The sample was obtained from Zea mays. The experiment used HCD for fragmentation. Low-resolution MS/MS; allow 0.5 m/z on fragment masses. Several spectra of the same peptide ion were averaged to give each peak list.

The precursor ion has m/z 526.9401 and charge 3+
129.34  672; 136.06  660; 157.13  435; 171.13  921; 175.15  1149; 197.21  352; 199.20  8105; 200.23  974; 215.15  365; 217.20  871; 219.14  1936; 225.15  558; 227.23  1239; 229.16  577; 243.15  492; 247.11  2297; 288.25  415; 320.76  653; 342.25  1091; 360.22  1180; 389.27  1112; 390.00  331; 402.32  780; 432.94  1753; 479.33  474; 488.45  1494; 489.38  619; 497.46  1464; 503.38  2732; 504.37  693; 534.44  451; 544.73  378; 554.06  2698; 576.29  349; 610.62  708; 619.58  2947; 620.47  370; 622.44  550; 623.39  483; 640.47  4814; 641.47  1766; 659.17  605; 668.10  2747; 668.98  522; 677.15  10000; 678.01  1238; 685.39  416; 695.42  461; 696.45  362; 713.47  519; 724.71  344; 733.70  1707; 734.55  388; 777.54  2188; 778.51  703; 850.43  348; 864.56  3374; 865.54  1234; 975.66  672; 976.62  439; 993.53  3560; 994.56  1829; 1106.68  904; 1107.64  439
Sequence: LIDMIESHHTNLR
Probability correct: 0.99
Mods: none | Calculated monoisotopic mass: 1577.7984 Da | Matched intensity: 74%
Fragment ions: 157.13 y1-H2O+, 175.15 y1+, 199.20 a2+, 227.23 b2+, 288.25 y2+, 320.76 y5++, 342.25 b3+, 389.27 y6++, 402.32 y3+, 432.94 y7++, 488.45 y8-H2O++, 497.46 y8++, 503.38 y4+, 504.37 y4+ M+1, 554.06 y9++, 619.58 y10++, 622.44 y5-H2O+, 640.47 y5+, 641.47 y5+ M+1, 668.10 y11-H2O++, 677.15 y11++, 733.70 y12++, 777.54 y6+, 778.51 y6+ M+1, 864.56 y7+, 865.54 y7+ M+1, 993.53 y8+, 994.56 y8+ M+1, 1106.68 y9+, 1107.64 y9+ M+1